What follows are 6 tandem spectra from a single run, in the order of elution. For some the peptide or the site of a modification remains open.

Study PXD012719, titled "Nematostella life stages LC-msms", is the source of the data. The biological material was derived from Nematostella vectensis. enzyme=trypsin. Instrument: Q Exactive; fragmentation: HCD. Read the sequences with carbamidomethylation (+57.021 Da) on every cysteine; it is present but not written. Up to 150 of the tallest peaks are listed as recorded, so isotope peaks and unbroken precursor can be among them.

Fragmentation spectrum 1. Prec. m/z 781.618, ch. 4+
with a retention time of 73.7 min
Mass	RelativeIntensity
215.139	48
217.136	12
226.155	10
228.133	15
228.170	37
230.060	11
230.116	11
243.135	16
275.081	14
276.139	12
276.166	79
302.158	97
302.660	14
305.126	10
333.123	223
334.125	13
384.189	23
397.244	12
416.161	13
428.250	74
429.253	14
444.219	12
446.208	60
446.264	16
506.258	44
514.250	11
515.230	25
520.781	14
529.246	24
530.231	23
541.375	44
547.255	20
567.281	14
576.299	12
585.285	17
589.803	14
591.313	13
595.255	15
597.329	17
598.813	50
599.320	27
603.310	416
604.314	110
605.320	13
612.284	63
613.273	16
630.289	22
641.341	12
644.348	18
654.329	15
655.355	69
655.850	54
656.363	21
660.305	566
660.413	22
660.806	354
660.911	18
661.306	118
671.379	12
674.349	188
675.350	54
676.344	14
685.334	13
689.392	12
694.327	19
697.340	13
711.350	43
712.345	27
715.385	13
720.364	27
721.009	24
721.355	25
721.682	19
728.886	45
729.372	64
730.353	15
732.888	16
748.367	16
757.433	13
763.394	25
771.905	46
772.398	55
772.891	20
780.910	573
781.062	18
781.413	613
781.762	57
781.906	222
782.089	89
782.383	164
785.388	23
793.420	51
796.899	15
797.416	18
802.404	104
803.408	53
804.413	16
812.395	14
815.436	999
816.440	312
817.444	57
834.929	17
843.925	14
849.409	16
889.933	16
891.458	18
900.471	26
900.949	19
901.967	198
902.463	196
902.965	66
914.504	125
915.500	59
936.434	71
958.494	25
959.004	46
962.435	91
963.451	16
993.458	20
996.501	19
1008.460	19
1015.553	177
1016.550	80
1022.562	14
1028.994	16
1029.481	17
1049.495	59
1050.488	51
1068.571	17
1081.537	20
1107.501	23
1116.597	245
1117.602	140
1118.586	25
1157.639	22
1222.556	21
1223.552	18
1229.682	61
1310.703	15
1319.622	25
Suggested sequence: KPEELKDEVQIFQTNCNSCQAPTETR via the M+1 peak
Match confidence: 0.70
Close rivals: KPEELKDEVQIFQ[Deamidated]TNCNSCQAPTETR (confidence 0.15); anything else (confidence 0.15)
Organism: Nematostella vectensis
Annotated peaks (top candidate):
y2	276.17
y4	506.26
y5	603.31
y5++	302.16
y6	674.35
y7	802.40
y8	962.44
b2	226.16
b5	597.33
b9	1068.57
b10++	598.81
b11++	655.36
b12++	728.89
b15++	900.47
b18+++	721.01
y7-NH3	785.39
b10-H2O++	589.80
b12-NH3++	720.36
b14-NH3++	834.93
b15-H2O++	891.46
b17-NH3++	1028.99
y5++ 13C	302.66
b10++ 13C	599.32
y5 13C	604.31
y5 13C2	605.32
y6 13C	675.35
y7 13C	803.41
y7 13C2	804.41

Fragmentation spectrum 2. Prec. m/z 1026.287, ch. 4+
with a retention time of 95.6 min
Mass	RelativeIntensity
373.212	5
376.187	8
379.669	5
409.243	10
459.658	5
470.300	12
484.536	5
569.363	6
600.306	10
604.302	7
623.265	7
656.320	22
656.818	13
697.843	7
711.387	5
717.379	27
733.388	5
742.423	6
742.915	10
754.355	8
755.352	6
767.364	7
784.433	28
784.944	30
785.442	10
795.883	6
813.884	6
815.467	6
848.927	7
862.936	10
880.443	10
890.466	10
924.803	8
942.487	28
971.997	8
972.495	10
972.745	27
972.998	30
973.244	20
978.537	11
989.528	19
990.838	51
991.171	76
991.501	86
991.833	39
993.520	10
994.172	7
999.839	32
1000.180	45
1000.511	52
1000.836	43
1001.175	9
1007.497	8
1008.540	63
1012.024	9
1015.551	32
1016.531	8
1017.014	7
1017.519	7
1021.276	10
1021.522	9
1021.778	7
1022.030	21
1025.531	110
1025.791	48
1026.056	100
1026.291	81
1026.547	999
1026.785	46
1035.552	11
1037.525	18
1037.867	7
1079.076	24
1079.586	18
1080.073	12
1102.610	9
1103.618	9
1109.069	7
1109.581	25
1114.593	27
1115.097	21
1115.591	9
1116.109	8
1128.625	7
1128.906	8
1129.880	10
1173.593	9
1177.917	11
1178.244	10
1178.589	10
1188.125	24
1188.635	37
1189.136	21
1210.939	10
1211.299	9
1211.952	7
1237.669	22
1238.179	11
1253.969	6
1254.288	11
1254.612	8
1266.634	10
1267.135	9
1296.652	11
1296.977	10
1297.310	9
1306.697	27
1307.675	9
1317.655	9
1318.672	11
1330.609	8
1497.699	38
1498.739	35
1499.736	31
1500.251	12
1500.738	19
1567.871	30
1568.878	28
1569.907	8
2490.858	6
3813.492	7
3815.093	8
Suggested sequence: VIKEVEQYIPEHCVFASNTSSLPITQIAEASKRPEK via the M+3 peak
Match confidence: 0.90
Theoretical neutral mass: 4098.1096 Da
Bond coverage: 16 of 35
Organism: Nematostella vectensis
Residues the ladder does not order: V1-E4, E6-Y8, P10-H12, T19-L22, P23-Q26, A28-E29, A30-R33, P34-K36
Annotated peaks:
y3	373.21
y7	815.47
y9	1015.55
y10	1128.63
y14	1567.87
y14++	784.43
y18++	978.54
y19++	1035.55
y20++	1079.08
y21++	1114.59
y22++	1188.13
y23++	1237.67
y24++	1317.66
y27+++	999.84
y28+++	1037.53
b4	470.30
b5	569.36
b8	989.53
b9	1102.61
b12++	733.39
b14++	862.94
b16++	972.00
b22++	1266.63
b8-NH3	972.50
precursor-NH3++++	1021.28
precursor++++	1025.53
y27+++ 13C	1000.18
y27+++ 13C2	1000.51
precursor-NH3++++ 13C	1021.52
precursor-NH3++++ 13C2	1021.78
precursor-NH3++++ 13C3	1022.03
precursor++++ 13C	1025.79
y28+++ 13C	1037.87
y20++ 13C	1079.59
b9 13C	1103.62
y21++ 13C	1115.10
y21++ 13C2	1115.59
y22++ 13C	1188.64
y22++ 13C2	1189.14
y23++ 13C	1238.18
b22++ 13C	1267.14
y14 13C	1568.88

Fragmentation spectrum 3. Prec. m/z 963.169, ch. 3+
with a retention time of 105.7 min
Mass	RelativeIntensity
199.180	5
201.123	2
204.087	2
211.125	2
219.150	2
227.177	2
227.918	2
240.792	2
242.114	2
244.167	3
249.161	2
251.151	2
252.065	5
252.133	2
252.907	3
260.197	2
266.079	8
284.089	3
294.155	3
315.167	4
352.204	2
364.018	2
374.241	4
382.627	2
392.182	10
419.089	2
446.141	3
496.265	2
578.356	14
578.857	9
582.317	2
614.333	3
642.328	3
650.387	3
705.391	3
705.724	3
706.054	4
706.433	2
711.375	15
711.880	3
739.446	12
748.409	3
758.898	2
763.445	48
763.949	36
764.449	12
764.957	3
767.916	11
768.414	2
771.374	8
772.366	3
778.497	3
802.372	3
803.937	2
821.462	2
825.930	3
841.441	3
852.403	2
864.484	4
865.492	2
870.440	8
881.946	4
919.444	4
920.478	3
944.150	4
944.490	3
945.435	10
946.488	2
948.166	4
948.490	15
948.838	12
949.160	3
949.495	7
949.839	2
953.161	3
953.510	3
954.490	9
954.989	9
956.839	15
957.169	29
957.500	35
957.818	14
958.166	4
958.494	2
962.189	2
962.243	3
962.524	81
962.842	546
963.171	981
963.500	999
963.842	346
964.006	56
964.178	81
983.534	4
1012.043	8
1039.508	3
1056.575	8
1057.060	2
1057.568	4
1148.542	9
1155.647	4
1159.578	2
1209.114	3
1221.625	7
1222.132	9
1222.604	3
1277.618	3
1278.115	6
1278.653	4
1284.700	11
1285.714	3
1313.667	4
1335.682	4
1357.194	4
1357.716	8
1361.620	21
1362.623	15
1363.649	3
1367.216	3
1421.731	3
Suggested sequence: VTNLSEETRESDLQELFRPLGPISR via the M+1 peak
Match confidence: 0.75
Close rivals: anything else (confidence 0.25)
Annotated peaks:
y7	739.45
y10++	578.36
y13++	763.45
y15++	864.48
b2	201.12
b3	315.17
b10	1159.58
b12	1361.62
y16-NH3++	920.48
y21-NH3++	1221.63
precursor-H2O+++	956.84
precursor+++	962.84
y10++ 13C	578.86
y13++ 13C	763.95
y13++ 13C2	764.45
y13++ 13C3	764.96
precursor-H2O+++ 13C	957.17
precursor-H2O+++ 13C2	957.50
precursor+++ 13C	963.17
precursor+++ 13C2	963.50
precursor+++ 13C3	963.84
y21-NH3++ 13C	1222.13
b12 13C	1362.62

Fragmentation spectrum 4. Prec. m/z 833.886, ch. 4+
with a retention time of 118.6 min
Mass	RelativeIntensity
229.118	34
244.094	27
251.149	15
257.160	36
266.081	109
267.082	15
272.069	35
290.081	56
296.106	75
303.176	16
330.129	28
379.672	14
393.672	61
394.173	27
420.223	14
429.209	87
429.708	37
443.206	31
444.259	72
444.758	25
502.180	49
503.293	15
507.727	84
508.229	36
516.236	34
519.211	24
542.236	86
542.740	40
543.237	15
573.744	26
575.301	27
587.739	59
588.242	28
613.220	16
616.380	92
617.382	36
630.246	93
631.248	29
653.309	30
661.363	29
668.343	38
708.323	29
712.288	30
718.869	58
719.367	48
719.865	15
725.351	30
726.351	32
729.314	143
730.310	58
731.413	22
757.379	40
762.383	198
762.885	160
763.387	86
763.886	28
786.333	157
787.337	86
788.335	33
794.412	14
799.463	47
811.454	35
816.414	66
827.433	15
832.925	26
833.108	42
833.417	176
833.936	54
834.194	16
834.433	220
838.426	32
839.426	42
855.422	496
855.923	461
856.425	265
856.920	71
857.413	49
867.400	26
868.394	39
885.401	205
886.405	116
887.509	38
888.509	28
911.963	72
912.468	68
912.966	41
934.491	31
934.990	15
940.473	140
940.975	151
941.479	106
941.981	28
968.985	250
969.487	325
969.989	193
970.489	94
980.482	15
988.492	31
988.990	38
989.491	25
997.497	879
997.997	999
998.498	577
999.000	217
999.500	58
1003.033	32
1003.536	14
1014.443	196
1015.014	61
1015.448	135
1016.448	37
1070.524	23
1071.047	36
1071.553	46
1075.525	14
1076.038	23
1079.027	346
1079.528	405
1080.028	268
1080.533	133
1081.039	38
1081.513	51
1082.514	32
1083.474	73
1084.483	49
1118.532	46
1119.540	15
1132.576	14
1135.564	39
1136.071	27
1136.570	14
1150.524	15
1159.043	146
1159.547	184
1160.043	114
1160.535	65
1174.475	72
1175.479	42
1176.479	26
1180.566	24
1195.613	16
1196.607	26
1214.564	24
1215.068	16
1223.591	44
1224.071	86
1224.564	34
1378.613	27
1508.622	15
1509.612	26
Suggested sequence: CGFHQVGVECYGGGIWSTWFDRDLTVAGR via the M+2 peak
Match confidence: 0.99
Theoretical neutral mass: 3329.5135 Da
Bond coverage: 21 of 28
Organism: Nematostella vectensis
Residues the ladder does not order: C1-H4, F20-D21, T25-V26, A27-R29
Annotated peaks:
y3	303.18
y5	503.29
y6	616.38
y7	731.41
y8	887.51
y8++	444.26
y10++	575.30
y11++	668.34
y12++	718.87
y13++	762.38
y14++	855.42
y15++	911.96
y16++	940.47
y17++	968.99
y18++	997.50
y19++	1079.03
y20++	1159.04
b4	502.18
b5	630.25
b6	729.31
b7	786.33
b7++	393.67
b8	885.40
b8++	443.21
b9	1014.44
b9++	507.73
b10	1174.48
b10++	587.74
b14	1508.62
y10-NH3	1132.58
y18-H2O++	988.49
y19-NH3++	1070.52
y20-NH3++	1150.52
y21-H2O++	1214.56
b5-NH3	613.22
b6-NH3	712.29
b8-H2O	867.40
a8	857.41
int VE	229.12
int EC-H2O	272.07
int EC	290.08
b7++ 13C	394.17
y8++ 13C	444.76
b9++ 13C	508.23
b10++ 13C	588.24
y6 13C	617.38
b5 13C	631.25
y12++ 13C	719.37
y12++ 13C2	719.87
y13++ 13C	762.89
y13++ 13C2	763.39
y13++ 13C3	763.89
b7 13C	787.34
b7 13C2	788.34
y14++ 13C	855.92
y14++ 13C2	856.43
y14++ 13C3	856.92
b8 13C	886.41
y8 13C	888.51
y15++ 13C	912.47
y15++ 13C2	912.97
y16++ 13C	940.98
y16++ 13C2	941.48
y16++ 13C3	941.98
y17++ 13C	969.49
y17++ 13C2	969.99
y17++ 13C3	970.49
y18-H2O++ 13C	988.99
y18-H2O++ 13C2	989.49
y18++ 13C	998.00
y18++ 13C2	998.50
y18++ 13C3	999.00
b9 13C	1015.45
b9 13C2	1016.45
y19++ 13C	1079.53
y19++ 13C2	1080.03
y19++ 13C3	1080.53
y20++ 13C	1159.55
y20++ 13C2	1160.04
y20++ 13C3	1160.54
b10 13C	1175.48
b10 13C2	1176.48
y21-H2O++ 13C	1215.07
b14 13C	1509.61

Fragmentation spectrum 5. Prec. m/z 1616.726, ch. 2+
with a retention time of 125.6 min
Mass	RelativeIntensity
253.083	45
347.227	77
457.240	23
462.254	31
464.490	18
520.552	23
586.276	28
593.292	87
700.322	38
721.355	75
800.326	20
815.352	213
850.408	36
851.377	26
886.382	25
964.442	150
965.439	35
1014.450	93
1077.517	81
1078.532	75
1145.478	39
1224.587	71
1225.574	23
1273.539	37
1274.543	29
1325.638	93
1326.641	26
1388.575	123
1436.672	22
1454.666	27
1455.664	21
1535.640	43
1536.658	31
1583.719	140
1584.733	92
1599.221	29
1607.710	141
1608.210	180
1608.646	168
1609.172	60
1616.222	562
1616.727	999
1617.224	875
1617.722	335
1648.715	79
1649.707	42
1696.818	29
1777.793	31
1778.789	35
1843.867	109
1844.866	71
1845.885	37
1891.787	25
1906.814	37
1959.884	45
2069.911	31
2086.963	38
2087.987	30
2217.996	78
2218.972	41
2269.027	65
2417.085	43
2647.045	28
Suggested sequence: KAQEENDAQMQDFIEETFLNEQMDSIK via the M+1 peak
Match confidence: 0.99
Theoretical neutral mass: 3230.4384 Da
Bond coverage: 21 of 26
Organism: Nematostella vectensis
Residues the ladder does not order: K1-E4, S25-K27
Annotated peaks:
y3	347.23
y4	462.25
y5	593.29
y6	721.36
y7	850.41
y8	964.44
y9	1077.52
y10	1224.59
y11	1325.64
y12	1454.67
y13	1583.72
y14	1696.82
y15	1843.87
y17	2086.96
y18	2218.00
y20	2417.09
b4	457.24
b5	586.28
b6	700.32
b7	815.35
b8	886.38
b9	1014.45
b10	1145.48
b11	1273.54
b12	1388.58
b13	1535.64
b14	1648.72
b15	1777.79
b16	1906.81
y12-H2O	1436.67
y17-NH3	2069.91
precursor-NH3++	1607.71
precursor++	1616.22
y8 13C	965.44
b11 13C	1274.54
y11 13C	1326.64
y12 13C	1455.66
y13 13C	1584.73
precursor-NH3++ 13C	1608.21
precursor++ 13C	1616.73
precursor++ 13C2	1617.22
precursor++ 13C3	1617.72
b14 13C	1649.71
b15 13C	1778.79
y15 13C	1844.87
y15 13C2	1845.89

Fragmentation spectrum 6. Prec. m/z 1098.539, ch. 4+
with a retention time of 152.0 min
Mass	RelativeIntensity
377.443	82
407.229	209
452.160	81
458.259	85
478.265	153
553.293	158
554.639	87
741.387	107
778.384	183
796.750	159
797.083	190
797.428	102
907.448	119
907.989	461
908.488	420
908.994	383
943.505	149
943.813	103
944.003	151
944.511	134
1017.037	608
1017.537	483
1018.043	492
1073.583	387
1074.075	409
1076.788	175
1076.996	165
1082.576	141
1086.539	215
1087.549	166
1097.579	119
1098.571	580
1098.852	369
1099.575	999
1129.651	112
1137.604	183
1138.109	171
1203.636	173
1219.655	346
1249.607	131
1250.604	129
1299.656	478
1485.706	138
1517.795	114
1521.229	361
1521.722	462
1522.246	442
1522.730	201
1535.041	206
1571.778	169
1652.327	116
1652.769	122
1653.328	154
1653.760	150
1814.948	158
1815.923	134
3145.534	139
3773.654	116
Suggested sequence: SGVVNLDSGTGVYVADEECYQLFAPLLDKIIEDYHAPYK via the M+2 peak
Match confidence: 0.90
Theoretical neutral mass: 4388.1199 Da
Bond coverage: 12 of 38
Residues the ladder does not order: S1-V12, D16-Y20, P25-D33, Y34-H35, P37-K39
Annotated peaks:
y3	407.23
y4	478.27
y6	778.38
y15	1814.95
y15++	907.99
y16++	943.51
y17++	1017.04
y18++	1073.58
y19++	1137.60
y24++	1485.71
y25++	1521.23
b12	1086.54
b13	1249.61
b6-NH3	553.29
int CYQ	452.16
y15++ 13C	908.49
y15++ 13C2	908.99
y16++ 13C	944.00
y16++ 13C2	944.51
y17++ 13C	1017.54
y17++ 13C2	1018.04
y18++ 13C	1074.08
b12 13C	1087.55
y19++ 13C	1138.11
b13 13C	1250.60
y25++ 13C	1521.72